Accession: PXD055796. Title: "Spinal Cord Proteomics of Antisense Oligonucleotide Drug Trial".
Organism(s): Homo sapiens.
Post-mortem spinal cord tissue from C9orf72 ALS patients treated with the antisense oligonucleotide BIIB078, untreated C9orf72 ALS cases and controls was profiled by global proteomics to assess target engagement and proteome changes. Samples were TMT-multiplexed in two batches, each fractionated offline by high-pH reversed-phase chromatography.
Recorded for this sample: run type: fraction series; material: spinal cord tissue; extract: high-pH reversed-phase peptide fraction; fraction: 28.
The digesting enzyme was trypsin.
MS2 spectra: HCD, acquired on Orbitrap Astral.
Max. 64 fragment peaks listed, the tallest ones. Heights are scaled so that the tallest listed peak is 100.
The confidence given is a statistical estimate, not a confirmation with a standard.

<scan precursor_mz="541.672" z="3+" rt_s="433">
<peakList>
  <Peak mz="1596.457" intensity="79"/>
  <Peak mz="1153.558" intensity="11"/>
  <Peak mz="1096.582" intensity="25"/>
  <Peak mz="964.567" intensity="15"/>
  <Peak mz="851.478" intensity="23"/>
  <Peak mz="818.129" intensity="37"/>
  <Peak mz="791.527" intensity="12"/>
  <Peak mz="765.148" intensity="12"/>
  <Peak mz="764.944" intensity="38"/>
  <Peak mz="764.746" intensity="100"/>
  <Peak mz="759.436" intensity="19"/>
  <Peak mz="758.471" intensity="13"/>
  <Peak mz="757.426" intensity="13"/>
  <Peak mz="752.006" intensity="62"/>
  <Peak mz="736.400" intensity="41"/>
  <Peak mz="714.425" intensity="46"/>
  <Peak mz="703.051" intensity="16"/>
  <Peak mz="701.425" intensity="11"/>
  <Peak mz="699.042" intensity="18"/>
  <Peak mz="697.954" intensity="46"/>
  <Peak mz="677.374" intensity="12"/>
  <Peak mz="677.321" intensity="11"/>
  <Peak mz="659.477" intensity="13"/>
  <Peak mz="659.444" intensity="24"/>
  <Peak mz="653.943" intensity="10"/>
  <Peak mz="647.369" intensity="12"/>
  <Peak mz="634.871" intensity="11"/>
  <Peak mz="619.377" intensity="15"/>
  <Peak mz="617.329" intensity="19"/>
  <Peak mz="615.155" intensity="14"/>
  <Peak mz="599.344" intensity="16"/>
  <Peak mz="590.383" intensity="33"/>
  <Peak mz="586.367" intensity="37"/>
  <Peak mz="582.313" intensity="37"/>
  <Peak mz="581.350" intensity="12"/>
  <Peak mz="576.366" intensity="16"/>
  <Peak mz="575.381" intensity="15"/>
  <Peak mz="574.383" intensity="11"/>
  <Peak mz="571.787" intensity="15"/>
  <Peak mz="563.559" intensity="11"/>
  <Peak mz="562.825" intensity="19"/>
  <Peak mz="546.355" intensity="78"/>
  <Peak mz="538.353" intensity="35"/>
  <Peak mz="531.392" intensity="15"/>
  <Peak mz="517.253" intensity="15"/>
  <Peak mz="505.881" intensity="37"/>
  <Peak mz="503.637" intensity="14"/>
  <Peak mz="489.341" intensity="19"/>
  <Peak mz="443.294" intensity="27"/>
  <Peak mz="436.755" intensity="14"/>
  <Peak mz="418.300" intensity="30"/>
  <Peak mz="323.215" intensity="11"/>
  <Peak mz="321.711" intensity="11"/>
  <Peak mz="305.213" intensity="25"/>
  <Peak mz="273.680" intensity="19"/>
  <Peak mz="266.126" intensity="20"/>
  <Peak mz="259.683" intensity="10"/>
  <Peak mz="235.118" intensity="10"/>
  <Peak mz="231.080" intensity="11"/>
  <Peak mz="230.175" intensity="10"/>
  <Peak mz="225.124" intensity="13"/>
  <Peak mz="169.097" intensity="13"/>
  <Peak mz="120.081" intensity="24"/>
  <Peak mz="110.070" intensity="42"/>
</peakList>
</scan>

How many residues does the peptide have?
11 amino acid residues.

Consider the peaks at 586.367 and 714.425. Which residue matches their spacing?
The gap equals 128.058 and corresponds to glutamine (Q), which has a residue mass of 128.059.

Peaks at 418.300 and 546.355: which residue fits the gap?
The spacing comes out at 128.055. That corresponds to glutamine (Q), residue mass 128.059.

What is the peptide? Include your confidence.
[TMTpro]-LQILHQGQLLR
Estimated probability: 99%
Lower-ranked matches: none close

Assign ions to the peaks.
110.070 = imm H, 305.213 = tag ion, 418.300 = b1, 546.355 = b2, 586.367 = y5, 659.444 = b3, 714.425 = y6, 851.478 = y7, 964.567 = y8